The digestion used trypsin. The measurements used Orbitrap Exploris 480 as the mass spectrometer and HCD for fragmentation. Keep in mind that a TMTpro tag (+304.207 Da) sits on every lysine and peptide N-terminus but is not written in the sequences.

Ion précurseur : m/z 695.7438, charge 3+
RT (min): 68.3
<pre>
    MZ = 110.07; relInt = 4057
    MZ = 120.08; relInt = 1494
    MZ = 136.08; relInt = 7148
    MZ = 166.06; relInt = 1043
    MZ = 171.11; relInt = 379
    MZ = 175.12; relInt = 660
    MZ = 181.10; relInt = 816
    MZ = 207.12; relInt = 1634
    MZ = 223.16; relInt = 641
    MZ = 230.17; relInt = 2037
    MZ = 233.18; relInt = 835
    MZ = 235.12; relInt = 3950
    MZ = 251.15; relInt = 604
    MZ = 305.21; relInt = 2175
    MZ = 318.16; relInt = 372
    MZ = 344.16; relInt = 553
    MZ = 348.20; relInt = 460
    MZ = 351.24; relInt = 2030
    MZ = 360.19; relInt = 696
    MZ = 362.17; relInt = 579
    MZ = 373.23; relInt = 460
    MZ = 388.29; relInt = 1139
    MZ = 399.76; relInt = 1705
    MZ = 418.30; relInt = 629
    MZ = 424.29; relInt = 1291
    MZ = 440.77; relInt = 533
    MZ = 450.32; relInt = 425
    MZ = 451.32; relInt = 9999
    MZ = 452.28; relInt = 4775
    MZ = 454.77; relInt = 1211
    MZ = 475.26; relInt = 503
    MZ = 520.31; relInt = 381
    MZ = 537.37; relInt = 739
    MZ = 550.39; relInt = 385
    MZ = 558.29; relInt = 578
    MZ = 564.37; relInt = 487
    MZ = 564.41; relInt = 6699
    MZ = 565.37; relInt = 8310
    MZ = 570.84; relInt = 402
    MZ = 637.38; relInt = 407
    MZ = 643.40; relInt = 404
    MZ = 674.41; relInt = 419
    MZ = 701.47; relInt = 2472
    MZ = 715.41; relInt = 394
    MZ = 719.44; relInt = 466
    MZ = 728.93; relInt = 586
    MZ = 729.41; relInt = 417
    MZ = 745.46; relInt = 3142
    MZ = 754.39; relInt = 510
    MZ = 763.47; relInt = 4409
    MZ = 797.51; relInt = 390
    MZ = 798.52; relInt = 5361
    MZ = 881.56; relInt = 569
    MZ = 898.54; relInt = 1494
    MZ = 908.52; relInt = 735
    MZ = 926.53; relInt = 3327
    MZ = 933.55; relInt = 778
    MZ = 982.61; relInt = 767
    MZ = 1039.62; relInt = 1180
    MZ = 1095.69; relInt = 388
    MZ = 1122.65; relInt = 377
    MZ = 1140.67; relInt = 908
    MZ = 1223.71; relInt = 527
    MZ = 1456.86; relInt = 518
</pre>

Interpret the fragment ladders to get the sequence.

From precursor m/z 695.7438 and charge 3+, the neutral mass comes to 2084.210 Da.

y-ion series, C-terminus onward, starting at 19.018 (water plus a proton):
y1 451.32: +432.30 = K(+304.21)
y2 564.41: +113.09 = L/I
y3 701.47: +137.06 = H
y4 798.52: +97.05 = P
Step from the last y ion to MH+: 1286.70 = a gap that this step does not resolve

The b series goes from the N-terminus, and its starting value is a proton (1.007):
b1 452.28: +451.27 = F with the terminal +304.21
b2 565.37: +113.09 = L/I
b4 763.47: +198.10 = perhaps P + T (order unknown)
b5 926.53: +163.06 = Y
b6 1039.62: +113.09 = L/I
b7 1140.67: +101.05 = T

Joining the ladders at b 1140.67 and y 798.52: 147.03 = M(+15.99)

Combined: FL[gap 198.10]YLTM(ox)PHLK. These steps give only the mass of each gap. I and L are not distinguished.

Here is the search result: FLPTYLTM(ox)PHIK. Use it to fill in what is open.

PT accounts for the 198.10 gap (calc. 198.100).
The peptide's calculated mass is 2084.199 Da.

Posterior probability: 0.99
Fragment assignments: {"Imm-H": 110.07, "Imm-F": 120.08, "Imm-Y": 136.08, "internal PH-CO": 207.12, "internal HI-CO": 223.16, "internal PH": 235.12, "internal HI": 251.15, "tag ion": 305.21, "internal PTY-H2O": 344.16, "internal PHI": 348.20, "y3 2+": 351.24, "internal PTY": 362.17, "y4 2+": 399.76, "a1": 424.29, "y1": 451.32, "b1": 452.28, "internal LPTY": 475.26, "a2": 537.37, "y2": 564.41, "b2": 565.37, "precursor-CH4SO 3+": 674.41, "y3": 701.47, "b4-H2O": 745.46, "b4": 763.47, "y4": 798.52, "y5-CH4SO": 881.56, "a5": 898.54, "b5-H2O": 908.52, "b5": 926.53, "y6-CH4SO": 982.61, "b6": 1039.62, "y7-CH4SO": 1095.69, "b7-H2O": 1122.65, "b7": 1140.67, "b8-CH4SO": 1223.71, "y10-CH4SO": 1456.86}